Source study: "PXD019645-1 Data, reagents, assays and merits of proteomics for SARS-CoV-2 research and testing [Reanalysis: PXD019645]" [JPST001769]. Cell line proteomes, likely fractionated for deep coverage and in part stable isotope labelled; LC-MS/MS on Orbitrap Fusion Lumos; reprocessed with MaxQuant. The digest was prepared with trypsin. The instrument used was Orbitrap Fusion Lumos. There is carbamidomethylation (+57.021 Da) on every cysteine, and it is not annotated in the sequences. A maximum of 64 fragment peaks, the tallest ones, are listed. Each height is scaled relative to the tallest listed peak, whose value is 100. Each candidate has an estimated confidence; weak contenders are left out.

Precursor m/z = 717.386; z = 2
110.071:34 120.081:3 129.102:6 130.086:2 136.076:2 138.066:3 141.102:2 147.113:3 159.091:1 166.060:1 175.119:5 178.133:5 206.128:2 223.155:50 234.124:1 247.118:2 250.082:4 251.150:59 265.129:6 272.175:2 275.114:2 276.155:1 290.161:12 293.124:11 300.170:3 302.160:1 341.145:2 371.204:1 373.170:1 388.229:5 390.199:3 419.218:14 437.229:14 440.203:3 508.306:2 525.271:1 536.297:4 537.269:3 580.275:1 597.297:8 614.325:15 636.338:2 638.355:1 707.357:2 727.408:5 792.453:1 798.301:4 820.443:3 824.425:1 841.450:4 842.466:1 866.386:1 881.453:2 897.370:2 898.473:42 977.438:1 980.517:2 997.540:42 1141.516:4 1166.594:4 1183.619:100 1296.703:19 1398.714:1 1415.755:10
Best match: HLWVGNLPENVR (very strong, 99%)
PTMs: none | Formula: C65H100N20O17 | Intensity explained: 80% | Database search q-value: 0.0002 | Residues whose order the peaks leave open: P8-E9, N10-V11
Assigned peaks:
mz,ion
110.071,imm H
159.091,imm W
175.119,y1
223.155,a2
251.150,b2
272.175,LW-CO internal
300.170,LW internal
341.145,PEN internal
371.204,y3-NH3
388.229,y3
419.218,b3-H2O
437.229,b3
508.306,a4
536.297,b4
597.297,y5-NH3
614.325,y5
707.357,b6
727.408,y6
792.453,a7
820.443,b7
824.425,y7-NH3
841.450,y7
881.453,y8-NH3
898.473,y8
980.517,y9-NH3
997.540,y9
1166.594,y10-NH3
1183.619,y10
1296.703,y11